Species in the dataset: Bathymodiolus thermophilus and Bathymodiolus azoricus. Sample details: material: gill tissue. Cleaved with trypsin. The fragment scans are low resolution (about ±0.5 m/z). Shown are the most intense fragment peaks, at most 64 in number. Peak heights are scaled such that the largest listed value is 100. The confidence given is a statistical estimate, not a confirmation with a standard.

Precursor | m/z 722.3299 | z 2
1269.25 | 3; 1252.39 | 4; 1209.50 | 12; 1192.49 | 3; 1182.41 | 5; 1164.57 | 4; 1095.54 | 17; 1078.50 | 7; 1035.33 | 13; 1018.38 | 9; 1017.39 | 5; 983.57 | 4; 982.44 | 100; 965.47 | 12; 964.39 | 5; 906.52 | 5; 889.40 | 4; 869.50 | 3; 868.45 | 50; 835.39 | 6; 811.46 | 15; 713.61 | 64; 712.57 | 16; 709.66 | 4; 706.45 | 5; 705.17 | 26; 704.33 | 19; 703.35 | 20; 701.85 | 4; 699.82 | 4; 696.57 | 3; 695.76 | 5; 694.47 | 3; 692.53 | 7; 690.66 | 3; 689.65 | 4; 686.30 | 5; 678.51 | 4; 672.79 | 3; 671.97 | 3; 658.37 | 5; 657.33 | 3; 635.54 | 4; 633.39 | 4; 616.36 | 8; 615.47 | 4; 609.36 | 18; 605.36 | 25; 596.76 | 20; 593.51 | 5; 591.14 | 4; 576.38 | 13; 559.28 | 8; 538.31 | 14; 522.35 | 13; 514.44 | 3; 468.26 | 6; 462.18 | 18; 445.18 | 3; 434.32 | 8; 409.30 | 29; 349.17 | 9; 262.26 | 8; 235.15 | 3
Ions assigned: y(9) (982.44) | precursor-H2O 2+ (713.61) | y(8) (868.45) | y(3) (409.30) | y(11) 2+ or a(6) (605.36) | b(7)-NH3 (703.35) | b(4) (462.18) | y(5) (609.36) | y(10) (1095.54) | y(7) (811.46) | y(4) (538.31) | b(5) (576.38) | y(11) (1209.50) | y(9)-NH3 (965.47) | b(10)-NH3 (1018.38) | b(3) (349.17) | b(6)-NH3 (616.36) | y(2) (262.26) | a(4) (434.32) | b(5)-NH3 (559.28) | y(10)-NH3 (1078.50) | b(8) (835.39) | b(9) (906.52) | y(6)-H2O (706.45) | b(11) (1182.41) | b(10)-H2O (1017.39) | y(9)-H2O (964.39) | b(9)-NH3 (889.40) | b(6)-H2O (615.47) | b(6) (633.39) | y(9) M+1 (983.57) | b(11)-H2O (1164.57) | y(8) M+1 (869.50) | y(11)-NH3 (1192.49) | b(2) (235.15) | b(4)-NH3 (445.18)
Best candidate: SFNINGSDAEFSR, probability 99%
Mods: none
Molecular formula: C61H90N18O23
Calculated monoisotopic mass: 1442.6426 Da
Precursor error: +1.8 ppm
Share of listed intensity explained: 73%
Bond coverage: 9 of 12